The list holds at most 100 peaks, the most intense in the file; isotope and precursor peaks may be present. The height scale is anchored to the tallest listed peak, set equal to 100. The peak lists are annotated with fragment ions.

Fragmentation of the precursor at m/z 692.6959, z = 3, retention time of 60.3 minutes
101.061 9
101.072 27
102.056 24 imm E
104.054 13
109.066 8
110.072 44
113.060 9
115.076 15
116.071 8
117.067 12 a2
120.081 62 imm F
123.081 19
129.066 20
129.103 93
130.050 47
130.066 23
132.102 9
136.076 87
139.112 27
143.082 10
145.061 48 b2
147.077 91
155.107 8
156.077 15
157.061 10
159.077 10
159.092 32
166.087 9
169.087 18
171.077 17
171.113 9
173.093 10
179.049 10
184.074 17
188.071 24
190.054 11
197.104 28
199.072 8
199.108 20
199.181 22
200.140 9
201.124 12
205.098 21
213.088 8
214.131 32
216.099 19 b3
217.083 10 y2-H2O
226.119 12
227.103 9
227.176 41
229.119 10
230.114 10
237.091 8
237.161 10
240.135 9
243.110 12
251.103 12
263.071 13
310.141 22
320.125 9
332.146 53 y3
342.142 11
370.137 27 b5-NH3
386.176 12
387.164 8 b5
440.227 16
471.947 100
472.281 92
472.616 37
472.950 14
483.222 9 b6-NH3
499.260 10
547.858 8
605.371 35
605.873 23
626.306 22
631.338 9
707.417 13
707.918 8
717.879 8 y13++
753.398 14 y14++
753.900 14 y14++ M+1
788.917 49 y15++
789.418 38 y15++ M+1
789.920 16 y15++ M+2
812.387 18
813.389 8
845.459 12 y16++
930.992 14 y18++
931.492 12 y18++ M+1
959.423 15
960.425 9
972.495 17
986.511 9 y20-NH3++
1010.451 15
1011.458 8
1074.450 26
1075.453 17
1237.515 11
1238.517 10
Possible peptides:
1. SGAGNIAAATGLVKKEEFPTD (confidence 90%)
PTMs: none | Formula: C90H146N24O32 | Theoretical neutral mass: 2075.0535 Da | Precursor mass error: +6.0 ppm | Intensity explained: 22% | Bonds covered: 7 of 20 | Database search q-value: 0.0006 | Source protein: Beta-synuclein (Sncb, Q91ZZ3) | Residues: 71-91 | Organism: Mus musculus | Order not fixed by the main ion series: S1-G2, G4-N5, A9-F18, P19-D21

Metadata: The specimen is from Mus musculus. Experimental condition: material: brain; strain: C57BL/KS; genotype: Lepr db/+; health: lean control; time: age 15 weeks. No protease digestion was performed before the peptides were measured. Note that fragmentation was by HCD.